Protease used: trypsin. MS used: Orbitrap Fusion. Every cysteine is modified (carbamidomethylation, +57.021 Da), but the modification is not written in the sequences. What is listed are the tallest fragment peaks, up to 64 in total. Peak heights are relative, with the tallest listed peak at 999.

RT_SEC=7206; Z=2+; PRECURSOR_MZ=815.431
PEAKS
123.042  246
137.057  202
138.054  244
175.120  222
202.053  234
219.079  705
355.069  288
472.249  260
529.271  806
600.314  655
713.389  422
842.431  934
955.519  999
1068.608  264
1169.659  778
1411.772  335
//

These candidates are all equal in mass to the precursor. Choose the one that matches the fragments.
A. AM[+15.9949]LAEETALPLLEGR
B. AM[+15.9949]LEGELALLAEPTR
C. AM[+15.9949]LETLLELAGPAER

Option C, AM[+15.9949]LETLLELAGPAER. Looking at matched b and y ions, we get 3 for A, 4 for B and 11 for C.

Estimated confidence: confident, 99%
Peak labels:
y1+	175.12
y4+	472.25
y5+	529.27
y6+	600.31
y7+	713.39
y8+	842.43
y9+	955.52
y10+	1068.61
y11+	1169.66
y13+	1411.77
b2+	219.08